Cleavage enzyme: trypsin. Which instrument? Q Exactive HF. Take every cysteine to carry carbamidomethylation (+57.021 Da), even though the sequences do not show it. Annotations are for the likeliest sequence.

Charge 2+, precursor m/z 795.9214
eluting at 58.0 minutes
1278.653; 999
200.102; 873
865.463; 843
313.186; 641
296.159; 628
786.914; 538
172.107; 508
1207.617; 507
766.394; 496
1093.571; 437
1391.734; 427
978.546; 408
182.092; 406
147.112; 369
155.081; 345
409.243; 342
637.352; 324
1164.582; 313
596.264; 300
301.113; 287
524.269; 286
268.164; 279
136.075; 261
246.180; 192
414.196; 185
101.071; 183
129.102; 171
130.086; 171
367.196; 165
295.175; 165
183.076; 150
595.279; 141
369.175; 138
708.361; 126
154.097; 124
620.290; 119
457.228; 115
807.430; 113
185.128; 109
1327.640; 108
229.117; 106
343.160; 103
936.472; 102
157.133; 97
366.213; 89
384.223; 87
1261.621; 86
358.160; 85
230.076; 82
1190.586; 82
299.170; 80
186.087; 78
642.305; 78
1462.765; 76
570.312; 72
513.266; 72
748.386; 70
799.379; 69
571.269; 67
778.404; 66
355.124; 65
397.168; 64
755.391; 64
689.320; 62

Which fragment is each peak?
147.112 y1, 246.180 y2, 409.243 y3, 524.269 y4, 637.352 y5, 766.394 y6, 865.463 y7, 978.546 y8, 1093.571 y9, 1207.617 y10, 1278.653 y11, 1391.734 y12, 1462.765 y13, 200.102 b2, 313.186 b3, 384.223 b4, 129.102 y1-H2O, 130.086 y1-NH3, 748.386 y6-H2O, 1190.586 y10-NH3, 1261.621 y11-NH3, 182.092 b2-H2O, 183.076 b2-NH3, 295.175 b3-H2O, 296.159 b3-NH3, 366.213 b4-H2O, 367.196 b4-NH3, 595.279 b6-H2O, 596.264 b6-NH3, 708.361 b7-H2O, 807.430 b8-H2O, 936.472 b9-H2O, 1164.582 b11-H2O, 1327.640 b12-H2O, 101.071 a1, 172.107 a2, 786.914 precursor-H2O 2+, 157.133 internal-AI-CO, 185.128 internal-AI, 186.087 internal-AN, 229.117 internal-DI, 230.076 internal-ND, 299.170 internal-IAN, 301.113 internal-AND, 343.160 internal-NDI, 358.160 internal-ELD, 414.196 internal-IAND, 457.228 internal-DIVE, 136.075 Imm-Y

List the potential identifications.
QAIANDIVELDYVK
Posterior probability: 99%
Not ruled out: none found

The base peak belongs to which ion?
The ion at m/z 1278.653 is y11, corresponding to the last 11 residues (ANDIVELDYVK), charge 1+.

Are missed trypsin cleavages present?
Missed cleavages: none.